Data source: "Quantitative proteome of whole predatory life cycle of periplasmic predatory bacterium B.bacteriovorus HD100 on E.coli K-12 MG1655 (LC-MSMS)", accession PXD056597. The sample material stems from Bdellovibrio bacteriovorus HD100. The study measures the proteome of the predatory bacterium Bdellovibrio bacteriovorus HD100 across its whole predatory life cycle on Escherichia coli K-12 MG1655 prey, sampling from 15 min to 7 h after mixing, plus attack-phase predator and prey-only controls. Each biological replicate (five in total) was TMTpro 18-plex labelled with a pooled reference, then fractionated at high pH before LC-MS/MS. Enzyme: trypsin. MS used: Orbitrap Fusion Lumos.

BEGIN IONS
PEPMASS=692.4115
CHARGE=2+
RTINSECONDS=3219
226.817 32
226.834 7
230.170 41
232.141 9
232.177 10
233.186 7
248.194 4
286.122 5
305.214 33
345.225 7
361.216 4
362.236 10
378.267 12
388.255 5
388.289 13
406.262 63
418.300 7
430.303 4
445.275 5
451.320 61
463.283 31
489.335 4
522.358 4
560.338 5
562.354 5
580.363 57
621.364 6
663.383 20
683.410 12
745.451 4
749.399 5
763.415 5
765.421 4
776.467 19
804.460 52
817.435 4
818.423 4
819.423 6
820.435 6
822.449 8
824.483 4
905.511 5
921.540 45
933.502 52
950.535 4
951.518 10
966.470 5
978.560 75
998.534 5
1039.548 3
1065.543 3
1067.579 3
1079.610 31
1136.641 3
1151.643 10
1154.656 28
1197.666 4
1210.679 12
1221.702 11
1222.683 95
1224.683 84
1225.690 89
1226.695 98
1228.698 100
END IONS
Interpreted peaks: 978.560 y6 | 406.262 b1 | 451.320 y1 | 580.363 y2 | 933.502 b6 | 804.460 b5 | 921.540 y5 | 305.214 tag ion | 463.283 b2 | 776.467 a5 | 378.267 a1 | 683.410 precursor-H2O^2+ | 905.511 a6 | 286.122 internal GPM | 560.338 b3 | 445.275 b2-H2O | 562.354 y2-H2O | 824.483 y4
Proposed sequence: [+304.2071]-TGPMIEK[+304.2071] [0.99]
Modified residues: a TMTpro tag on the N-terminus and a TMTpro tag on K7
Chemical formula: C49[13C]14H108N10[15N]4O17S
Protein match: Phenylalanine--tRNA ligase alpha subunit (pheS, Q6MMJ2)
Organism: Bdellovibrio bacteriovorus
Residues the ladder does not order: M4-I5